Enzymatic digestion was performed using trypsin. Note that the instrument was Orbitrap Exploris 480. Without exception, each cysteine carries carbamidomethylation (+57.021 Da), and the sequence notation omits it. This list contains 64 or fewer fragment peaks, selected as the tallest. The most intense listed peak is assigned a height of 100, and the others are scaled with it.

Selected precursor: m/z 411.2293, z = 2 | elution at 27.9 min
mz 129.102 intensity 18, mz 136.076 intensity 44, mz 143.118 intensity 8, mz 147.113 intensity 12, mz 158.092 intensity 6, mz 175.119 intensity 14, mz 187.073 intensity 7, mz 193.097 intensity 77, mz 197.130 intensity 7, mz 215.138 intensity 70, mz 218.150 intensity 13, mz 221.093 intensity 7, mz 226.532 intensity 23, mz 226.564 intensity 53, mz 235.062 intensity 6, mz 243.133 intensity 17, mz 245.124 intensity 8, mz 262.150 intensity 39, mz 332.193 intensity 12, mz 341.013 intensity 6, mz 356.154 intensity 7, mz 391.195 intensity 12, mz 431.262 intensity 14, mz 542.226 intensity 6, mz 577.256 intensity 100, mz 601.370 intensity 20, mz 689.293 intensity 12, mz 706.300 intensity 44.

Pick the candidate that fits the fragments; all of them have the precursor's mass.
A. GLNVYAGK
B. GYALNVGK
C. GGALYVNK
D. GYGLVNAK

Option: D; peptide: GYGLVNAK.

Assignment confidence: very strong, 99%
Assigned peaks: 193.097 a2, 136.076 immonium Y, 601.370 y6, 129.102 y1-H2O, 431.262 y4, 218.150 y2, 391.195 b4, 147.113 y1, 332.193 y3, 221.093 b2